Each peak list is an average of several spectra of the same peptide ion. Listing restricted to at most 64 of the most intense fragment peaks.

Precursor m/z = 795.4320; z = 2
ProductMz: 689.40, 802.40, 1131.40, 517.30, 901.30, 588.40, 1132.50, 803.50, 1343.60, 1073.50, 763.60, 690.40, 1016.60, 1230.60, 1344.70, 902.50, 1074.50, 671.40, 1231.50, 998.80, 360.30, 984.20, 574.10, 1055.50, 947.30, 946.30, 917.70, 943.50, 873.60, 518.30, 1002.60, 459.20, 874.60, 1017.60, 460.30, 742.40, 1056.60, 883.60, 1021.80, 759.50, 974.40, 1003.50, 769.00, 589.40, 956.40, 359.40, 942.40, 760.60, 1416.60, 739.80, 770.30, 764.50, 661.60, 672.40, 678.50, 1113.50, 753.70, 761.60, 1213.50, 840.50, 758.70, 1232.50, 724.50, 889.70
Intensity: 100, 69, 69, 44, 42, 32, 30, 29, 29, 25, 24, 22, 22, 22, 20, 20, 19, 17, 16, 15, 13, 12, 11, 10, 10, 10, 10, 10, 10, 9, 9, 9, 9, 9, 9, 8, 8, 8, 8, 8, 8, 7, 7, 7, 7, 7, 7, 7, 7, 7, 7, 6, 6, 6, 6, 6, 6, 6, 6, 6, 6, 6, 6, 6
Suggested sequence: VM[Oxidation]LVDDVITAGTAIR
Assignment confidence: confident, 99%
Modified residues: oxidation on M2 | Theoretical neutral mass: 1588.8494 Da | Bonds covered: 9 of 14 | From protein: Orotate phosphoribosyltransferase (pyrE, P0A7E3) | Location: 120-134
Labelled peaks:
  359.40 y3
  360.30 b3
  459.20 b4
  517.30 y5
  518.30 y5 iso1
  574.10 b5
  588.40 y6
  589.40 y6 iso1
  671.40 y7-H2O or b6-H2O
  689.40 y7
  690.40 y7 iso1
  770.30 b7-H2O
  802.40 y8
  803.50 y8 iso1
  901.30 y9 or b8
  974.40 a9
  1002.60 b9
  1003.50 b9 iso1
  1016.60 y10
  1017.60 y10 iso1
  1055.50 b10-H2O
  1056.60 b10-H2O iso1
  1073.50 b10
  1074.50 b10 iso1
  1131.40 y11
  1132.50 y11 iso1
  1230.60 y12
  1343.60 y13
  1344.70 y13 iso1

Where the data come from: This one is from Escherichia coli. How were the ions fragmented? By CID. Low-resolution MS/MS; allow 0.5 m/z on fragment masses.